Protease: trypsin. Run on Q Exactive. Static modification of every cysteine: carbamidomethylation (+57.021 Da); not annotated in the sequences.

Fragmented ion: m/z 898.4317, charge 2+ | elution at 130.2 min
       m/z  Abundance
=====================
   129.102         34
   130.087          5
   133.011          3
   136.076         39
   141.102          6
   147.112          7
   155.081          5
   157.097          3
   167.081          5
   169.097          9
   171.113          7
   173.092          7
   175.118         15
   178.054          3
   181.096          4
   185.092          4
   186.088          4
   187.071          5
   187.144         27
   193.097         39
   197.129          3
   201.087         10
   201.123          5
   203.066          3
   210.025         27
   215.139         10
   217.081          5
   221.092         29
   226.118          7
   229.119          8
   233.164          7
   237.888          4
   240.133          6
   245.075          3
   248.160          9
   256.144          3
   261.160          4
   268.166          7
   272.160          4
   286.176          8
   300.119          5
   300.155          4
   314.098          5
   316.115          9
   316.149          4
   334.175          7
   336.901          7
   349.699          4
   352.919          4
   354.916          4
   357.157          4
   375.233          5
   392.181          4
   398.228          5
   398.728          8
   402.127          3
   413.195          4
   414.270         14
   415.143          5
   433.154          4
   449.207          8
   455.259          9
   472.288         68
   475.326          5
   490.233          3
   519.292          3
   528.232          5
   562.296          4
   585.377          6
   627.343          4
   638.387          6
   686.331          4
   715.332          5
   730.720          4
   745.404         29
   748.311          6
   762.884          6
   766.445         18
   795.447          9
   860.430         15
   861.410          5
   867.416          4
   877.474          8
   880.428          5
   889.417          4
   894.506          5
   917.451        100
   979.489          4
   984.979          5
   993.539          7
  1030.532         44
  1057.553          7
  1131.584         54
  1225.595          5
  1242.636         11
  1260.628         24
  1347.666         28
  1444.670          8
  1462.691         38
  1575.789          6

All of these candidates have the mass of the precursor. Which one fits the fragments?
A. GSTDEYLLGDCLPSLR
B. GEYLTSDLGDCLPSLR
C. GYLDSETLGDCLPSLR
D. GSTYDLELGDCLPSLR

The answer is C. Matching the b and y ions to the spectrum gives 8 for A, 9 for B, 16 for C and 8 for D.

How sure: 99%
Labelled peaks: imm Y (136.076); int. PS-28 (157.097); int. PS-18 (167.081); int. LG (171.113); y1 (175.118); int. PS (185.092); int. TL-28 (187.144); a2 (193.097); int. TL-18 (197.129); int. SL (201.123); int. DS (203.066); int. TL (215.139); int. SE (217.081); b2 (221.092); int. LD (229.119); int. TLG (272.160); int. LDS (316.149); b3 (334.175); y3 (375.233); int. YLD (392.181); int. DSET (433.154); b4 (449.207); y4-17 (455.259); y4 (472.288); y5 (585.377); y6 (745.404); b7-18 (748.311); y7 (860.430); b8-18 (861.410); parent-18(2+) (889.417); y8 (917.451); y9 (1030.532); y10 (1131.584); y11-18 (1242.636); y11 (1260.628); y12 (1347.666); y13-18 (1444.670); y13 (1462.691); y14 (1575.789)